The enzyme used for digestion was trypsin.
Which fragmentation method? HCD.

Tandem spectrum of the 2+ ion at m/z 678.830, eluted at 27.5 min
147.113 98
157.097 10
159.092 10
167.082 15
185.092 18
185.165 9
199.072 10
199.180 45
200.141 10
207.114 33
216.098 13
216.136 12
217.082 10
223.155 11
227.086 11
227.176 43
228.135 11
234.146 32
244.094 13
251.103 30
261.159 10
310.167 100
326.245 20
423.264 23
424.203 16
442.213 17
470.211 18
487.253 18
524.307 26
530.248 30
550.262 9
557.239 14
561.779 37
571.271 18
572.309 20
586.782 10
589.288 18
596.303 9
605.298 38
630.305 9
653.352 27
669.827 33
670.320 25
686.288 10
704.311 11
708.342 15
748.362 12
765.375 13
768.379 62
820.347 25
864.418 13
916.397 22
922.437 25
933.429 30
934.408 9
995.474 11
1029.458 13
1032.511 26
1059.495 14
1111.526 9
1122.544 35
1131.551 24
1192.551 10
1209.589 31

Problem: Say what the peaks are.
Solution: y(1) (147.113) | y(3) (423.264) | y(4) (524.307) | y(5) (653.352) | y(6) (768.379) | y(7) (1122.544) | y(7)++ (561.779) | y(8) (1209.589) | y(8)++ (605.298) | b(3) (589.288) | b(4) (704.311) | b(6) (934.408) | b(3)-H2O (571.271) | b(4)-H2O (686.288) | b(6)-H2O (916.397) | b(7)-H2O (1029.458) | b(8)-H2O (1192.551) | a(2) (207.114) | precursor-H2O++ (669.827) | precursor-NH3++ (670.320) | internal SK(bio)-H2O (424.203) | internal SK(bio) (442.213) | internal K(bio)D (470.211) | internal SK(bio)D (557.239)

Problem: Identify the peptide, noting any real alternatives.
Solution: FSK(bio)DETLYK
How sure: 0.90